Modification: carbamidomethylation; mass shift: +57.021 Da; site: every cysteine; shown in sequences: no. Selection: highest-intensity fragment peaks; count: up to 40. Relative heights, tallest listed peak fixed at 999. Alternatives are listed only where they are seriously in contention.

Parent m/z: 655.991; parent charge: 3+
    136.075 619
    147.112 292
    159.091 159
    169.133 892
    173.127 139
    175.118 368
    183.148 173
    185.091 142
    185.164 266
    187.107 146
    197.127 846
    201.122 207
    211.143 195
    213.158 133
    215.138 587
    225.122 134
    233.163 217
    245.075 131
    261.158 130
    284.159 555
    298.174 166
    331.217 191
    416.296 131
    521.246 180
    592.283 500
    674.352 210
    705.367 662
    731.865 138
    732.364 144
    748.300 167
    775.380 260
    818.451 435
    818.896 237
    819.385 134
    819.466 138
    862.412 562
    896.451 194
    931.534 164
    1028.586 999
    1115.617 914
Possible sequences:
#1 EISSSDLETAMSVIGDRR (good)
Modified residues: none | Calculated monoisotopic mass: 1964.9473 Da | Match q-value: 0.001 | Protein match: Huntingtin interacting protein K (HYPK, A0A671U3D0) | Protein positions: 46-63 | Organism: Sparus aurata
Peaks accounted for:
175.118	y1
215.138	a2
225.122	b2-H2O
331.217	y2
674.352	y12^2+
731.865	y13^2+
732.364	y13^2+ iso1
775.380	y14^2+
818.896	y15^2+
862.412	y16^2+

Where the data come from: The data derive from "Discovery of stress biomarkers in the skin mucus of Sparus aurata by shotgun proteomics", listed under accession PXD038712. Sample from Sparus aurata. The sample: material: skin mucus; treatment: hypoxia. Proteins were digested with trypsin. Acquired on Q Exactive.